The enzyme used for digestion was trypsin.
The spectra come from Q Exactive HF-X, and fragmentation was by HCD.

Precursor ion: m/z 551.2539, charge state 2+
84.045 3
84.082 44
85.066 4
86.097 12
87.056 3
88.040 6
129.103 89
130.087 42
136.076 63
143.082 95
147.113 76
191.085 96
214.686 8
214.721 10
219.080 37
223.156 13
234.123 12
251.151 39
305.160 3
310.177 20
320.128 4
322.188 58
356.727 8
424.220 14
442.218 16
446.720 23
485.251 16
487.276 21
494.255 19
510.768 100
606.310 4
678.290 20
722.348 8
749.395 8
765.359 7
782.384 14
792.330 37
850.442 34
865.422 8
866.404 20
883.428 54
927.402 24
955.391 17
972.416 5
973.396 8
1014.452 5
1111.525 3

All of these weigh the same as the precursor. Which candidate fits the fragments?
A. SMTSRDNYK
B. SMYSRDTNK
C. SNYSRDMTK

Select A (SMTSRDNYK).

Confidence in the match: high
Explained peaks: 84.082 -> K-NH3 immonium | 87.056 -> N immonium | 88.040 -> D immonium | 129.103 -> y1-H2O | 130.087 -> y1-NH3 | 136.076 -> Y immonium | 147.113 -> y1 | 191.085 -> a2 | 219.080 -> b2 | 310.177 -> y2 | 320.128 -> b3 | 424.220 -> y3 | 442.218 -> y7²⁺ | 678.290 -> b6 | 765.359 -> y6-NH3 | 782.384 -> y6 | 792.330 -> b7 | 865.422 -> y7-H2O | 866.404 -> y7-NH3 | 883.428 -> y7 | 927.402 -> a8 | 955.391 -> b8